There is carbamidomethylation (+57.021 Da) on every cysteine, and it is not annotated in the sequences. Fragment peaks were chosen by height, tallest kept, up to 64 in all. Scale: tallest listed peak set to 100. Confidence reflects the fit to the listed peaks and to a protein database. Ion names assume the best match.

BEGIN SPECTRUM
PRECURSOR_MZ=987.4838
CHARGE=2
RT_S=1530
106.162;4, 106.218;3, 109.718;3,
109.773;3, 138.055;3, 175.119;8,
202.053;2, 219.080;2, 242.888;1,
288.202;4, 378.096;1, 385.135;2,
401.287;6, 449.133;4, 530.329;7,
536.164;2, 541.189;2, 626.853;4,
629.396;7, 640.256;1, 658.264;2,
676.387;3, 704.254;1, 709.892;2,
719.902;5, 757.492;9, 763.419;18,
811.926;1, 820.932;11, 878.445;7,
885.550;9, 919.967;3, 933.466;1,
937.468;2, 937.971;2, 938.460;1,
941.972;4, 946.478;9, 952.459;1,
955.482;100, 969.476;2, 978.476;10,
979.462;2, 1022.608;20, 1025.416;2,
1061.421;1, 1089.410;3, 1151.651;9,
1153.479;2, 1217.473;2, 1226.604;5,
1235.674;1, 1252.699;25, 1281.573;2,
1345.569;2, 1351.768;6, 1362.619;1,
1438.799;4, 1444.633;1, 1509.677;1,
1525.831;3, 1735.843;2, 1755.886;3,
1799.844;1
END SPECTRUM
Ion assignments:
  175.119 y1 +R
  288.202 y2 +L
  401.287 y3 +L
  530.329 y4 +E
  629.396 y5 +V
  757.492 y6 +K
  885.550 y7 +Q
  1022.608 y8 +H
  1151.651 y9 +E
  1252.699 y10 +T
  626.853 y10^2
  1351.768 y11 +V
  676.387 y11^2
  1438.799 y12 +S
  719.902 y12^2
  1525.831 y13 +S
  763.419 y13^2
  820.932 y14^2 +D
  1755.886 y15 +D
  878.445 y15^2
  219.080 b2 +AM[Oxidation]
  449.133 b4 +DD
  536.164 b5 +S
  1089.410 b10
  1217.473 b11 +Q
  1345.569 b12 +K
  1444.633 b13 +V
  1799.844 b16 +ELL
  1235.674 y10-NH3
  811.926 y14-H2O^2
  385.135 b4-CH4SO
  658.264 b7-CH4SO
  704.254 b7-H2O
  1025.416 b10-CH4SO
  1153.479 b11-CH4SO
  1281.573 b12-CH4SO
  1509.677 b14-CH4SO
  1735.843 b16-CH4SO
  1061.421 a10
  955.482 precursor-CH4SO^2
  978.476 precursor-H2O^2
  378.096 M[Oxidation]DD internal
Call: AM[Oxidation]DDSSVTEHQKVELLR (prob. 0.99)
PTMs: oxidation on M2
Formula: C81H136N24O31S
Cleavages seen: 15 of 16
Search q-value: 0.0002
From protein: Carnitine O-acetyltransferase (CRAT, P43155)
Measured neutral mass: 1972.953 Da
Residues the ladder does not order: A1-M2

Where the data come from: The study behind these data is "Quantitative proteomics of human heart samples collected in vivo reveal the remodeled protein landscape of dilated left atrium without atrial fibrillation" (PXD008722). The material is from Homo sapiens. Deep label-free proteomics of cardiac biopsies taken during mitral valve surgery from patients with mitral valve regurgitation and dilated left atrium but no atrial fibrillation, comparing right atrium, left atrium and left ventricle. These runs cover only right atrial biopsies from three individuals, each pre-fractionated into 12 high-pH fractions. Experimental condition: material: right atrium biopsy; clinical group: mitral valve regurgitation; fraction: 1. Enzyme: trypsin. Instrument: Q Exactive; fragmentation: HCD.